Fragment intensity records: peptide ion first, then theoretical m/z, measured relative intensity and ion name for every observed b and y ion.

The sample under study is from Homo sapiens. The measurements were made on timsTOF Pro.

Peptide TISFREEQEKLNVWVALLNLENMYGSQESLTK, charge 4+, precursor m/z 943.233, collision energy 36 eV
248.160 = 36 = y2+
448.277 = 46 = y4+
506.751 = 55 = y9++
572.271 = 58 = y10++
577.319 = 60 = y5+
629.293 = 79 = y11++
693.814 = 54 = y12++
705.378 = 40 = y6+
787.912 = 35 = b13++
792.410 = 13 = y7+
807.377 = 47 = y14++
849.431 = 54 = y8+
863.426 = 21 = b7+
863.919 = 22 = y15++
880.952 = 75 = b14++
920.461 = 96 = y16++
930.486 = 85 = b15++
966.005 = 49 = b16++
1012.495 = 100 = y9+
1022.547 = 71 = b17++
1079.089 = 50 = b18++
1136.110 = 62 = b19++
1143.535 = 34 = y10+
1192.652 = 43 = b20++
1257.174 = 36 = b21++
1257.578 = 49 = y11+
1261.652 = 6 = y22++
1314.195 = 21 = b22++
1379.715 = 34 = b23++
1386.621 = 43 = y12+

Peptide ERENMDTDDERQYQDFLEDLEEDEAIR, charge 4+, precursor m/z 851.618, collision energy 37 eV
288.203 = 71 = y2+
359.240 = 96 = y3+
488.283 = 70 = y4+
545.257 = 40 = y9++
603.310 = 54 = y5+
666.320 = 77 = y11++
696.278 = 76 = b11++
732.352 = 84 = y6+
760.308 = 76 = b12++
775.304 = 24 = b6+
861.395 = 49 = y7+
861.397 = 29 = y14++
905.868 = 52 = b14++
963.382 = 61 = b15++
974.479 = 34 = y8+
991.379 = 25 = b8+
1006.958 = 17 = y16++
1036.916 = 47 = b16++
1089.506 = 29 = y9+
1093.458 = 60 = b17++
1106.406 = 6 = b9+
1157.979 = 15 = b18++
1215.493 = 50 = b19++
1218.548 = 40 = y10+
1272.035 = 31 = b20++
1336.556 = 100 = b21++

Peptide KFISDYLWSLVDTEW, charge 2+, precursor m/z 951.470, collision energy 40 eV
334.140 = 59 = y2+
389.255 = 75 = b3+
435.187 = 45 = y3+
476.287 = 59 = b4+
550.214 = 80 = y4+
591.314 = 41 = b5+
649.283 = 80 = y5+
754.377 = 95 = b6+
762.367 = 60 = y6+
849.399 = 74 = y7+
867.461 = 100 = b7+
1035.478 = 16 = y8+
1053.540 = 50 = b8+
1140.572 = 8 = b9+
1253.656 = 43 = b10+
1352.725 = 48 = b11+
1467.752 = 67 = b12+